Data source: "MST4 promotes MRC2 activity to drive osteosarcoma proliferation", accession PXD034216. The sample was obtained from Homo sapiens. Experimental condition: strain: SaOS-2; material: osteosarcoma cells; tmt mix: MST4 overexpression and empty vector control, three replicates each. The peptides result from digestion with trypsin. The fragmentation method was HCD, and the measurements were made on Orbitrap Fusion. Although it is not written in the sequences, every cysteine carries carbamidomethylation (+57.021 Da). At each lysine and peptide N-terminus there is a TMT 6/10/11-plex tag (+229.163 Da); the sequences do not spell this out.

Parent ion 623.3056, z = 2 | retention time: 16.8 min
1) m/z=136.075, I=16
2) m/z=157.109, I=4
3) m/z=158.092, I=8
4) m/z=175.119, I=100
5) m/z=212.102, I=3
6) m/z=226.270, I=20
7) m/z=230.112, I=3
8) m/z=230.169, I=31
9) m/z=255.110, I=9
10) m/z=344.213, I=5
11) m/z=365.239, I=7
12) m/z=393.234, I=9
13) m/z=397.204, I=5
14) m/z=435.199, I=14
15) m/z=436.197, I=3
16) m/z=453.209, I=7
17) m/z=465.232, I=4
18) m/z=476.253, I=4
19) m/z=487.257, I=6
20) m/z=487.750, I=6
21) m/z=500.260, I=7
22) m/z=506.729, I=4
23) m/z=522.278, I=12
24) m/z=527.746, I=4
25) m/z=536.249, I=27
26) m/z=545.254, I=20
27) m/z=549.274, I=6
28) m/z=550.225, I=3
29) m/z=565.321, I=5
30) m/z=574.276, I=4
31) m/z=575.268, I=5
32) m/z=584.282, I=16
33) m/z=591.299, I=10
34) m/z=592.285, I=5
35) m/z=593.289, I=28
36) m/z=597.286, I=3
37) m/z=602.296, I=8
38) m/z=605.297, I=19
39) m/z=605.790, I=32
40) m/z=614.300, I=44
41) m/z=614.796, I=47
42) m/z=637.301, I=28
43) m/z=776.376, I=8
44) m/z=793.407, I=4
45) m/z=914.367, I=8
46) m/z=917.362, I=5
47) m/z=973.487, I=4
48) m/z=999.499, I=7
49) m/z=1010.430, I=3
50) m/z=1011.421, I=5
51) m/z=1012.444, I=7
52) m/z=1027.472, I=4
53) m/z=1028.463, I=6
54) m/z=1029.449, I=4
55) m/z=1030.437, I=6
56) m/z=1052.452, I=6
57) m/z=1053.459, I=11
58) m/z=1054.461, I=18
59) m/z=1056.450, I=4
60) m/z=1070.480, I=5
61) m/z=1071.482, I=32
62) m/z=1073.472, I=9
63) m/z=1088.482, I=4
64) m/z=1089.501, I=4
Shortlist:
- YEDRYDR - more likely than not, 75%
Precursor neutral mass: 1244.597 Da
Marked peaks: y1 at 175.119; y3 at 453.209; b1 at 393.234; b2 at 522.278; b3 at 637.301; b4 at 793.407; b4++ at 397.204; b6 at 1071.482; b6++ at 536.249; y1-H2O at 157.109; y1-NH3 at 158.092; y3-H2O at 435.199; y4-H2O at 591.299; y4-NH3 at 592.285; b4-NH3 at 776.376; b6-NH3 at 1054.461; a1 at 365.239; prec-H2O++ at 614.300; prec-NH3++ at 614.796; DRYD internal at 550.225; immonium Y at 136.075; tag ion at 230.169